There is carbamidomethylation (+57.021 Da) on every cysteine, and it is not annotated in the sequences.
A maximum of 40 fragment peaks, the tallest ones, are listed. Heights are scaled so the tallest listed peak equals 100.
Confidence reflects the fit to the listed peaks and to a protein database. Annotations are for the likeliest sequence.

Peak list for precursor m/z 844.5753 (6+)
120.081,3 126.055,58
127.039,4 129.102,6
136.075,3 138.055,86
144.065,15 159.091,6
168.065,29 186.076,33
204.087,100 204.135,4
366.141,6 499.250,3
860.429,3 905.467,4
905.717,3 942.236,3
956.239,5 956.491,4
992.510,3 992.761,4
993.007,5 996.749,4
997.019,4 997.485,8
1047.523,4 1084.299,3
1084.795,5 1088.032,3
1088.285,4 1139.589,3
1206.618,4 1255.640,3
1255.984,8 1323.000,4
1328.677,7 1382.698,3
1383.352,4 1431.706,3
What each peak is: none made
Potential peptides: no reliable match
Observed mass: 5061.408 Da

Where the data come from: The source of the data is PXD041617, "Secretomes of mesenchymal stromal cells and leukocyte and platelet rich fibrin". Biological source: Homo sapiens. Experimental condition: material: L-PRF conditioned medium; extract: conditioned medium, 3 kDa ultrafiltration. Protein digestion was performed with trypsin. MS instrument: LTQ Orbitrap Elite | fragmentation: HCD.